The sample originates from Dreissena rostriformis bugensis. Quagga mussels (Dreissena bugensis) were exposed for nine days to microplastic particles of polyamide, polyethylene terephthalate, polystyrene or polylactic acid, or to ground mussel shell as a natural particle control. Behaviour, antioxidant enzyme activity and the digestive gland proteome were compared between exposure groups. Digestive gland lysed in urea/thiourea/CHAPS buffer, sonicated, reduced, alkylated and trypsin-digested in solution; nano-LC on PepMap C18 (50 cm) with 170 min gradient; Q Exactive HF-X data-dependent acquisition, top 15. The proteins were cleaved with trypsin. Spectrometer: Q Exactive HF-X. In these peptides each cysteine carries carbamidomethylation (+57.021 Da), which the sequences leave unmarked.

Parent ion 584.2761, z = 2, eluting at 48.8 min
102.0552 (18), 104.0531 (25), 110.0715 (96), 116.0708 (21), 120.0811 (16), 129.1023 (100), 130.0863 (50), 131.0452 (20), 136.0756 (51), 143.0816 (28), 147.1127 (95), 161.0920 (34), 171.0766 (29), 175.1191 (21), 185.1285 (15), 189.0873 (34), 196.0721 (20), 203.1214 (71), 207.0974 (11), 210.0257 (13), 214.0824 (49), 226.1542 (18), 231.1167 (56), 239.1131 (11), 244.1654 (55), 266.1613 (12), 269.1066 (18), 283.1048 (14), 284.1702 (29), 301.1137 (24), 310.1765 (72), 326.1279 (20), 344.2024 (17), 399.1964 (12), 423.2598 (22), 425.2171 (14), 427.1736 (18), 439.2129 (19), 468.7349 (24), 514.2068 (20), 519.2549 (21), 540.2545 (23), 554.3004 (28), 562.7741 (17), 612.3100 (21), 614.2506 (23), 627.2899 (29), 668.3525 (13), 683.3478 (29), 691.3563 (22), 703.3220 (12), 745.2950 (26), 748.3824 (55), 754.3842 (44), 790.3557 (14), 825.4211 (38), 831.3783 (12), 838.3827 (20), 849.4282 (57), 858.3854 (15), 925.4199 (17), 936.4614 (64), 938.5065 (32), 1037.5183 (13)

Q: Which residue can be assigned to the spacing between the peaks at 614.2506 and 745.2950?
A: The difference is 131.0444, which corresponds to methionine (M), residue mass 131.0405.

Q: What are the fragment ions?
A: 147.1127 (y1 +K), 310.1765 (y2 +Y), 423.2598 (y3 +I), 554.3004 (y4 +M), 691.3563 (y5 +H), 748.3824 (y6 +G), 849.4282 (y7 +T), 425.2171 (y7++), 936.4614 (y8 +S), 468.7349 (y8++), 1037.5183 (y9 +T), 519.2549 (y9++), 131.0452 (b1 +(carb)-S), 614.2506 (b6), 745.2950 (b7 +M), 858.3854 (b8 +I), 129.1023 (y1-H2O), 130.0863 (y1-NH3), 214.0824 (b2-H2O), 301.1137 (b3-H2O), 161.0920 (internal TS-CO), 171.0766 (internal TS-H2O), 189.0873 (internal TS), 269.1066 (internal HM), 326.1279 (internal GHM), 427.1736 (internal TGHM), 439.2129 (internal GHMI), 104.0531 (Imm-M), 110.0715 (Imm-H), 136.0756 (Imm-Y)

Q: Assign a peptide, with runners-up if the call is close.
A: (carb)-STSTGHMIYK [highly likely, 90%]

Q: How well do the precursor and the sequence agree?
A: Theoretical m/z 584.2768; mass error -1.2 ppm.

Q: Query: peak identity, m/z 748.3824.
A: m/z 748.3824 = y6; the last 6 residues (GHMIYK), charge 1+.

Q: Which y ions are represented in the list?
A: y1, y2, y3, y4, y5, y6, y7, y8 and y9.

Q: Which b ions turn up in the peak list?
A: b1, b6, b7 and b8.